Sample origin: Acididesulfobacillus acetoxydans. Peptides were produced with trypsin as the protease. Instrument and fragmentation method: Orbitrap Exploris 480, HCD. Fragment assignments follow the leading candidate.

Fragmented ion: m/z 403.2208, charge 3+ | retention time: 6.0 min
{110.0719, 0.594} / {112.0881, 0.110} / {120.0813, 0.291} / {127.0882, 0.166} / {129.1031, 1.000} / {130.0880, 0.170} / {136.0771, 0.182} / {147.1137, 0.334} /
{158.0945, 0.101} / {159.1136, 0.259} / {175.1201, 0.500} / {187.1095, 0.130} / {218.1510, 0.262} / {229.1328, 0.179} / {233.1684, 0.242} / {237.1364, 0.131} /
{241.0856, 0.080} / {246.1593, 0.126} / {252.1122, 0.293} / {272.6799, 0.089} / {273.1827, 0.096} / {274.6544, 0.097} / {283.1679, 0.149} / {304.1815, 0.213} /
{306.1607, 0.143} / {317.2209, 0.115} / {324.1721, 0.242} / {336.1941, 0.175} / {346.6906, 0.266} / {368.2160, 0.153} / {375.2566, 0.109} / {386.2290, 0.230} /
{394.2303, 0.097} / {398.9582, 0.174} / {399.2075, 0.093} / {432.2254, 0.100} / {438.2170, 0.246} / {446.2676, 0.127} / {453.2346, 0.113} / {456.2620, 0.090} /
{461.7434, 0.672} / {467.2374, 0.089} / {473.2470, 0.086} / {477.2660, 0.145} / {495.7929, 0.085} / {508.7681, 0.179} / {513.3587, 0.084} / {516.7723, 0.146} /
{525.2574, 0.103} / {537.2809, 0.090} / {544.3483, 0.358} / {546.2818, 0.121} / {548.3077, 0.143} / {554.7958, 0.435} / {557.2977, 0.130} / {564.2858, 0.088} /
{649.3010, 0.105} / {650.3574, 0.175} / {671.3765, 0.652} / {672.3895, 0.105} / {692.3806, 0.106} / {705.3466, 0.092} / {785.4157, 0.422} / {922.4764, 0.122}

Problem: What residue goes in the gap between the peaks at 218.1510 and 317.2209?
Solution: Subtraction gives 99.0699, which matches the residue mass of valine (V) (99.0684).

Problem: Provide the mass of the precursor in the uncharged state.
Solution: The value is 1206.641 Da, the product of (m/z − 1.00728) and 3.

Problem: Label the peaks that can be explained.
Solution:
147.1137: y(1) +K
218.1510: y(2) +A
317.2209: y(3) +V
159.1136: y(3)²⁺
446.2676: y(4) +E
671.3765: y(6) +PQ
336.1941: y(6)²⁺
785.4157: y(7) +N
922.4764: y(8) +H
461.7434: y(8)²⁺
554.7958: y(10)²⁺ +SV
187.1095: b(2) +VS
537.2809: b(5) +VHN
129.1031: y(1)-H2O
130.0880: y(1)-NH3
557.2977: y(5)-NH3
453.2346: y(8)-NH3²⁺
546.2818: y(10)-NH3²⁺
110.0719: imm. H

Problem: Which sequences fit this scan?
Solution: VSVHNPQEVAK, almost certain, 99%

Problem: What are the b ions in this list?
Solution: b2 and b5.

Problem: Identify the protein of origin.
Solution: Ketoisovalerate oxidoreductase subunit VorA (DEACI_2535, A0A8S0XY86), residues 176 to 186.